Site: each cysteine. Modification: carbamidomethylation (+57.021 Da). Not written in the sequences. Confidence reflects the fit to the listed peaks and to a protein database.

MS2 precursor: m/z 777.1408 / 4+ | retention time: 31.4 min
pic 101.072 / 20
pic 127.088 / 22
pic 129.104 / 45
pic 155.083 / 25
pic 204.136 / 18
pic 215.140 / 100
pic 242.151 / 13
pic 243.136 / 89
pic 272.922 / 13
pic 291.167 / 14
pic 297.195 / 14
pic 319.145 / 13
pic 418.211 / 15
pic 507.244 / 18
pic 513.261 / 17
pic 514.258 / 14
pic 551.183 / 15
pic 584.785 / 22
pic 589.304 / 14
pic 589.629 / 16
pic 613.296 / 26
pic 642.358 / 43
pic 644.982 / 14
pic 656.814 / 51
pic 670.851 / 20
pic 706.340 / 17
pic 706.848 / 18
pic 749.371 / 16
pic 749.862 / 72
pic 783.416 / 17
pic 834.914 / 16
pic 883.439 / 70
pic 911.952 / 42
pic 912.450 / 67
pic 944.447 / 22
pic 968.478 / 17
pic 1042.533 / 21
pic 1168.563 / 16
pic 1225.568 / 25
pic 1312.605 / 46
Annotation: 204.136 is y_2 | 291.167 is y_3 | 507.244 is y_5 | 749.371 is y_7 | 1168.563 is y_11 | 584.785 is y_11++ | 1225.568 is y_12 | 613.296 is y_12++ | 1312.605 is y_13 | 656.814 is y_13++ | 706.340 is y_14++ | 749.862 is y_15++ | 834.914 is y_17++ | 883.439 is y_18++ | 589.304 is y_18+++ | 911.952 is y_19++ | 243.136 is b_2 | 514.258 is b_5 | 642.358 is b_6 | 1042.533 is b_11 | 670.851 is b_14++ | 129.104 is y_1-H2O | 968.478 is b_10-NH3 | 215.140 is a_2 | 127.088 is internal-GP-CO | 155.083 is internal-GP | 242.151 is internal-LQ | 101.072 is immonium Q | 706.848 is y_14++ isotope | 912.450 is y_19++ isotope
Peptide call: IEGDVKGGQTGLQGPGLSVSGPQGHLESESGK
Reliability: very high
Also possible: -
Modifications: none | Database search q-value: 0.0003 | Taxon: Mus musculus | Observed mass: 3104.534 Da | Order taken from the database: I1-E2, G3-V5, G7-G11, L12-Q13, G16-L17, P22-H25, L26-E27, S28-E29, G31-K32

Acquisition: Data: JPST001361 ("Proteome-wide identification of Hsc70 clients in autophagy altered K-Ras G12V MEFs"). The sample derives from Mus musculus. Conditions of this sample: strain: mouse embryonic fibroblasts, K-Ras G12V; material: cells; extract: Hsc70 co-immunoprecipitation. Cleavage enzyme: trypsin. Spectra from Q Exactive.